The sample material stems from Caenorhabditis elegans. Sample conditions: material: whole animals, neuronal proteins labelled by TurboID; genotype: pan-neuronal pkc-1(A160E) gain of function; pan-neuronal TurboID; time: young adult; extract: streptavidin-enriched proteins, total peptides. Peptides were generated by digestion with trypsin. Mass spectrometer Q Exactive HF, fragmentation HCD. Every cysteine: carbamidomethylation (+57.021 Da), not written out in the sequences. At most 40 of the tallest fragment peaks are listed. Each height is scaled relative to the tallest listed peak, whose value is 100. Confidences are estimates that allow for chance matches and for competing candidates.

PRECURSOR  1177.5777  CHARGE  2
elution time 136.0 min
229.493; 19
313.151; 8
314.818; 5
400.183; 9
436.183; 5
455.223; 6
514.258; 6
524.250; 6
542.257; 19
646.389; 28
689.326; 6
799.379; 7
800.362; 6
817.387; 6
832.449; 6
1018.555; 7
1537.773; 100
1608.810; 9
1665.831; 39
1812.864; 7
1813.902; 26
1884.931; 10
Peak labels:
- internal PSQ, 313.15
- b4, 400.18
- internal PSQAA, 455.22
- b6-18, 524.25
- b6, 542.26
- y6, 646.39
- b7, 689.33
- b9-18, 799.38
- b9-17, 800.36
- b9, 817.39
- y8, 832.45
- y10, 1018.56
- y15, 1537.77
- y16, 1608.81
- y17, 1665.83
Candidates, best first:
* SPSQAAFGAPFGSMSVADLGSLTR | 90%
Molecular formula: C102H160N28O34S; Mass error: +1.5 ppm; Intensity explained: 77%; Backbone bonds with an ion: 8 of 23; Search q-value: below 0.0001; Protein match: Paramyosin (unc-15, P10567); Position in protein: 14-37